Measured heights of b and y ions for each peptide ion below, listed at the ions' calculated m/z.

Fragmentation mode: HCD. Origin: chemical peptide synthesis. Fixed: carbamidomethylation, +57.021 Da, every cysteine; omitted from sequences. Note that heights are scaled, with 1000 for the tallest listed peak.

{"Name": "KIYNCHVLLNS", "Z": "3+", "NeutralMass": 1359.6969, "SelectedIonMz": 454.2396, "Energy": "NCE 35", "masses": [106.050, 220.093, 242.186, 408.695, 458.229, 514.771, 519.293, 571.313, 679.323, 816.382, 915.451], "heights": [435, 43, 47, 1000, 724, 297, 18, 42, 62, 458, 78], "label": ["y1", "y2", "b2", "b6(2+)", "b7(2+)", "b8(2+)", "b4", "b9(2+)", "b5", "b6", "b7"]}

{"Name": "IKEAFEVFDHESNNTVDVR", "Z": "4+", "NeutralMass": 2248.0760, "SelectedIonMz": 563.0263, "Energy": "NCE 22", "masses": [175.119, 242.186, 244.645, 274.187, 295.169, 295.171, 352.190, 359.692, 371.229, 389.214, 409.226, 482.761, 488.283, 554.257, 554.258, 585.779, 587.941, 589.330, 589.334, 620.964, 643.292, 673.325, 703.373, 716.826, 716.841, 718.377, 766.360, 773.862, 817.445, 830.882, 830.884, 881.408], "heights": [43, 91, 72, 441, 69, 69, 28, 62, 18, 957, 55, 15, 1000, 452, 452, 14, 280, 242, 242, 14, 19, 29, 43, 170, 170, 146, 56, 398, 64, 586, 586, 247], "label": ["y1", "b2", "y4(2+)", "y2", "y5(2+)", "b5(2+)", "y6(2+)", "b6(2+)", "b3", "y3", "b7(2+)", "b8(2+)", "y4", "y14(3+)", "b14(3+)", "y10(2+)", "b15(3+)", "y5", "b5", "b16(3+)", "y11(2+)", "b11(2+)", "y6", "y12(2+)", "b12(2+)", "b6", "y13(2+)", "b13(2+)", "b7", "y14(2+)", "b14(2+)", "b15(2+)"]}

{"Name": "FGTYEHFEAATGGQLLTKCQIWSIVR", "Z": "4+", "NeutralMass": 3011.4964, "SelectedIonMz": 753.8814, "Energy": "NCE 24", "masses": [175.119, 205.097, 274.187, 306.145, 330.695, 387.271, 474.303, 506.214, 531.282, 541.733, 577.251, 595.329, 620.677, 627.775, 645.853, 651.323, 660.383, 684.796, 702.395, 747.353, 748.826, 758.937, 773.467, 805.368, 822.966, 851.477, 861.910, 879.988, 903.127, 930.512, 936.809, 955.817, 966.030, 1001.549, 1011.421, 1061.556, 1066.070, 1082.458, 1120.526, 1153.495, 1254.543, 1290.699], "heights": [105, 310, 60, 110, 147, 82, 459, 127, 40, 169, 151, 154, 138, 193, 552, 68, 980, 92, 1000, 92, 317, 886, 205, 153, 183, 437, 68, 946, 129, 651, 382, 458, 138, 159, 110, 119, 89, 128, 158, 235, 78, 61], "label": ["y1", "b2", "y2", "b3", "y5(2+)", "y3", "y4", "b8(2+)", "y8(2+)", "b9(2+)", "b10(2+)", "y9(2+)", "y16(3+)", "b11(2+)", "y10(2+)", "b18(3+)", "y5", "b13(2+)", "y11(2+)", "b20(3+)", "b14(2+)", "y12(2+)", "y6", "b15(2+)", "y13(2+)", "y14(2+)", "b16(2+)", "y15(2+)", "y23(3+)", "y16(2+)", "y24(3+)", "y25(3+)", "y17(2+)", "y18(2+)", "b8", "y8", "y19(2+)", "b9", "b20(2+)", "b10", "b11", "y10"]}

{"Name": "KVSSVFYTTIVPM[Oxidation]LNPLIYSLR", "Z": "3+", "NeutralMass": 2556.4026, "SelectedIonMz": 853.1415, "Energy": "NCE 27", "masses": [175.119, 431.263, 538.298, 648.372, 651.382, 666.871, 716.405, 811.435, 861.519, 912.483, 975.562, 1013.530, 1088.646, 1126.614, 1225.683, 1332.734], "heights": [34, 28, 103, 35, 30, 1000, 66, 38, 320, 37, 131, 142, 93, 193, 401, 489], "label": ["y1", "y7(2+)", "y4", "b6", "y5", "y11(2+)", "y12(2+)", "b7", "y7", "b8", "y8", "b9", "y9", "b10", "b11", "y11"]}

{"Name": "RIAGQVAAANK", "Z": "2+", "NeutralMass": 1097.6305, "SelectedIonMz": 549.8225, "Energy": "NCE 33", "masses": [147.113, 261.156, 313.193, 332.193, 348.711, 384.230, 474.267, 526.310, 625.378, 696.415, 767.452, 838.489, 952.532], "heights": [1000, 448, 223, 193, 251, 151, 138, 222, 329, 553, 657, 577, 411], "label": ["y1", "y2", "b6(2+)", "y3", "b7(2+)", "b8(2+)", "y5", "b5", "b6", "b7", "b8", "b9", "b10"]}

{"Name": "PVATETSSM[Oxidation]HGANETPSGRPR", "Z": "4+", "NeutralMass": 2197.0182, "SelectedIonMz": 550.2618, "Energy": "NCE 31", "masses": [175.119, 197.128, 268.166, 335.193, 369.213, 385.717, 426.881, 475.893, 498.256, 504.904, 507.260, 529.235, 533.915, 542.778, 557.745, 567.597, 571.289, 593.264, 610.611, 639.819, 644.294, 650.285, 667.973, 669.379, 700.996, 713.336, 714.807, 756.852, 800.368, 850.892, 915.413, 965.937, 1001.456], "heights": [21, 402, 155, 61, 27, 188, 62, 19, 21, 31, 33, 29, 59, 63, 14, 217, 265, 13, 136, 196, 323, 33, 1000, 57, 129, 48, 30, 111, 145, 150, 134, 45, 15], "label": ["y1", "b2", "b3", "y6(2+)", "b4", "y7(2+)", "y12(3+)", "y13(3+)", "b5", "y14(3+)", "y9(2+)", "b10(2+)", "y15(3+)", "y10(2+)", "b11(2+)", "y16(3+)", "y11(2+)", "b12(2+)", "y17(3+)", "y12(2+)", "y18(3+)", "b13(2+)", "y19(3+)", "y6", "y20(3+)", "y13(2+)", "b14(2+)", "y14(2+)", "y15(2+)", "y16(2+)", "y17(2+)", "y18(2+)", "y19(2+)"]}